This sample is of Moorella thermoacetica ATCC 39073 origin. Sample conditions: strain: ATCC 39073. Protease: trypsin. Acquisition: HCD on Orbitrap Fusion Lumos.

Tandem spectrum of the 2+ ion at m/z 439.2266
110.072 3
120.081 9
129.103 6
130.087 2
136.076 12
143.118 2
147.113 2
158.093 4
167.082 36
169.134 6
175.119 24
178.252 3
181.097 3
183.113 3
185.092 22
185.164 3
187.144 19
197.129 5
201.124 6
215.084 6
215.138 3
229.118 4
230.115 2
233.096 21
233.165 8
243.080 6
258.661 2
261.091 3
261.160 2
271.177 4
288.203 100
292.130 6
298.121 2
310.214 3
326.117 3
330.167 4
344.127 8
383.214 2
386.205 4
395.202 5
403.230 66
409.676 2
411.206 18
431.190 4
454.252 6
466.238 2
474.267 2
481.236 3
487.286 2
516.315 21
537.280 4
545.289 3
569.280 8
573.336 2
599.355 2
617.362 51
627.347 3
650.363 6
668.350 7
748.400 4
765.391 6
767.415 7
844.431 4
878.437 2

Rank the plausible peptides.
EMTIDLR 99%

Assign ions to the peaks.
158.093  y1-NH3+
175.119  y1+
187.144  internal-TI-CO
197.129  internal-TI-H2O
201.124  internal-ID-CO
215.138  internal-TI
229.118  internal-ID
233.096  a2+
243.080  b2-H2O+
258.661  y4++
261.091  b2+
271.177  y2-NH3+
288.203  y2+
330.167  internal-TID
344.127  b3-H2O+
386.205  y3-NH3+
403.230  y3+
516.315  y4+
599.355  y5-H2O+
617.362  y5+
748.400  y6+

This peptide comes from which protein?
Copper amine oxidase-like protein (Moth_1228, Q2RJ47), residues 437 to 443; number of other genes with the same peptide: 2.